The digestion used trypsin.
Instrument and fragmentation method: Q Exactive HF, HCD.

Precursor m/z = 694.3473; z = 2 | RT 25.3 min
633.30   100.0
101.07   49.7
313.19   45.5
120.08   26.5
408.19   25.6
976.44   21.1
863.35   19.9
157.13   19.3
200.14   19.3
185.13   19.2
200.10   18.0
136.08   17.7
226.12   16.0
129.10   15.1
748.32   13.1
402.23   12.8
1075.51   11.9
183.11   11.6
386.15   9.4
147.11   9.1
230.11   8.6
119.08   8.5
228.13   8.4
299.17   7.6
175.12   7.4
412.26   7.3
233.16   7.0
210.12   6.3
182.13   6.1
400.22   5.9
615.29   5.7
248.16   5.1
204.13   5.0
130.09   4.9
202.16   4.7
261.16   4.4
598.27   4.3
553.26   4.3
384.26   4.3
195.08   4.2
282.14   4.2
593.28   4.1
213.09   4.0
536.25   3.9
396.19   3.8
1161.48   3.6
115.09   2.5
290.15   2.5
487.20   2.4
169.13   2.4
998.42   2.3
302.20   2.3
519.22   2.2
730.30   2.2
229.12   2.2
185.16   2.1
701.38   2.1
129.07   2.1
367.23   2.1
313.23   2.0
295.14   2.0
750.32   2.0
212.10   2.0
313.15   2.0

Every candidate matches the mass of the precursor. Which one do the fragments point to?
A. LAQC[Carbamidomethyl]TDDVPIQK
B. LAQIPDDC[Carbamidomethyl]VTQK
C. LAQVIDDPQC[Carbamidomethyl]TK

Option C.

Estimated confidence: 0.99
Explained peaks: 147.11 y1+, 248.16 y2+, 408.19 y3+, 536.25 y4+, 633.30 y5+, 748.32 y6+, 863.35 y7+, 976.44 y8+, 1075.51 y9+, 185.13 b2+, 313.19 b3+, 412.26 b4+, 129.10 y1-H2O+, 130.09 y1-NH3+, 519.22 y4-NH3+, 615.29 y5-H2O+, 593.28 y10-H2O++, 157.13 a2+, 384.26 a4+, 200.10 int. AQ, 200.14 int. QV-CO, 213.09 int. DP, 226.12 int. PQ, 228.13 int. QV, 229.12 int. ID, 299.17 int. AQV, 386.15 int. PQC[Carbamidomethyl], 487.20 int. PQC[Carbamidomethyl]T, 101.07 immonium Q